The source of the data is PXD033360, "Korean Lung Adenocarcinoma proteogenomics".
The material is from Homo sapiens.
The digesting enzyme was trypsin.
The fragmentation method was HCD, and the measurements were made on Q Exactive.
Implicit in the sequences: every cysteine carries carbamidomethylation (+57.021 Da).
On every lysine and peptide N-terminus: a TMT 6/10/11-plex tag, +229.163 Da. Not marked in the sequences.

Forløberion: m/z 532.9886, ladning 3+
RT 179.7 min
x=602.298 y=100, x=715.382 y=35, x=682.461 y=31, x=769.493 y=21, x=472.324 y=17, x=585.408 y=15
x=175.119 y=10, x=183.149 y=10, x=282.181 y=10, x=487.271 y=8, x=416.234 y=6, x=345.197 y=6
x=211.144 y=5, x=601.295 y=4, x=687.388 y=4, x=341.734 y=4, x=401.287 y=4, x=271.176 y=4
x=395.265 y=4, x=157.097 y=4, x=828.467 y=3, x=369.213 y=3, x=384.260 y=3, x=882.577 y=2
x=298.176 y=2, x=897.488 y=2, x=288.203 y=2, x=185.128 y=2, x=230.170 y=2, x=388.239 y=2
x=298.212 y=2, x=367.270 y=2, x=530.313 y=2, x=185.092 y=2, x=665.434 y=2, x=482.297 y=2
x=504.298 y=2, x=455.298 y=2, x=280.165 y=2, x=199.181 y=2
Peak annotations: 175.119 (y1 +R); 288.203 (y2 +L); 401.287 (y3 +L); 472.324 (y4 +A); 585.408 (y5 +L); 682.461 (y6 +P); 341.734 (y6 2+); 769.493 (y7 +S); 882.577 (y8 +L); 345.197 (b1 +D); 416.234 (b2 +A); 487.271 (b3 +A); 602.298 (b4 +D); 715.382 (b5 +L); 828.467 (b6 +L); 271.176 (y2-NH3); 384.260 (y3-NH3); 455.298 (y4-NH3); 665.434 (y6-NH3); 897.488 (b7-H2O); 388.239 (a2); 687.388 (a5); 157.097 (internal SP-CO); 183.149 (internal PL-CO); 185.092 (internal SP); 185.128 (internal LA); 211.144 (internal PL); 280.165 (internal LSP-H2O); 282.181 (internal PLA); 298.176 (internal LSP); 298.212 (internal LAL); 369.213 (internal SPLA); 395.265 (internal PLAL); 230.170 (cleaved tag)
Candidates:
  DAADLLSPLALLR (confidence 99%)
Modified residues: only the fixed ones; Formula: C69[13C]4H126N17[15N]O21; Monoisotopic mass: 1595.9449 Da; Mass error: -0.6 ppm; Backbone bonds with an ion: 12 of 12; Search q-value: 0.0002; Protein's organism: Homo sapiens; Precursor neutral mass: 1595.944 Da